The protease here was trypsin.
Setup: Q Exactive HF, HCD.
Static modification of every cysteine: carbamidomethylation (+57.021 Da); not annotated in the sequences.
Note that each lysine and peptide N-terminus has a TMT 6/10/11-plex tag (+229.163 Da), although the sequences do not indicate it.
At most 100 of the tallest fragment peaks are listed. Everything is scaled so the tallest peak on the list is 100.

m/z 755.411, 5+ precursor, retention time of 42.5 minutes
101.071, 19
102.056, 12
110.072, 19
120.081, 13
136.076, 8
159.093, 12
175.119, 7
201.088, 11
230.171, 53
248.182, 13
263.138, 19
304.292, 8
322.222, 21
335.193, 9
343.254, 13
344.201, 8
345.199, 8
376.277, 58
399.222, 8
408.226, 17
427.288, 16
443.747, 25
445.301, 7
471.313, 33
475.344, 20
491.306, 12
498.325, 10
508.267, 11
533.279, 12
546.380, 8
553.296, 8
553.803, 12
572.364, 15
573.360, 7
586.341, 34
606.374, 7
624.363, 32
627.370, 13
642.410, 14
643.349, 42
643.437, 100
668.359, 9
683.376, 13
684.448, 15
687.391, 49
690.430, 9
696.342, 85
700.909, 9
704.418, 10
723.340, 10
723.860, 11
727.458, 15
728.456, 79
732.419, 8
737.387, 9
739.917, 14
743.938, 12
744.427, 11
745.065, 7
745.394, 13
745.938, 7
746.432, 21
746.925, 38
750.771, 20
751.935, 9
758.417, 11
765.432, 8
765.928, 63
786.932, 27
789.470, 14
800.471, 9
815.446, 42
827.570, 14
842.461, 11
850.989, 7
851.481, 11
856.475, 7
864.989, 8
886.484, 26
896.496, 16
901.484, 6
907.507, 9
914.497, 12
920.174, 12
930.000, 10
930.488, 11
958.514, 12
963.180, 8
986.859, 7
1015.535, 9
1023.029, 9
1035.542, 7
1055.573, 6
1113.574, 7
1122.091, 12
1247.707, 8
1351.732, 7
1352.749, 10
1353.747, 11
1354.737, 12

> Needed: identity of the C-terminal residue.
Lysine, i.e. K.

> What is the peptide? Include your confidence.
LQTDQAEASKPTWGTQGDFSTTHALPAVK
Estimated confidence: 99%

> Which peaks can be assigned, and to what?
101.071 imm(Q); 102.056 imm(E); 110.072 imm(H); 120.081 imm(F); 159.093 imm(W); 201.088 internal AE; 230.171 tag ion; 322.222 y4(2+); 343.254 b1; 376.277 y1; 427.288 internal SK-18; 445.301 internal SK; 471.313 b2; 475.344 y2; 546.380 y3; 572.364 b3; 627.370 y10(2+); 643.437 y4; 687.391 b4; 700.909 y11(2+); 758.417 y12(2+); 765.928 b10(2+); 786.932 y13(2+); 815.446 b5; 827.570 y6; 842.461 y14-17(2+); 856.475 b12-17(2+); 864.989 b12(2+); 886.484 b6; 896.496 y21(3+); 901.484 y15(2+); 920.174 y22(3+); 930.000 y16(2+); 963.180 y23(3+); 986.859 y24(3+); 1015.535 b7; 1023.029 y17(2+); 1113.574 y19-17(2+); 1122.091 y19(2+)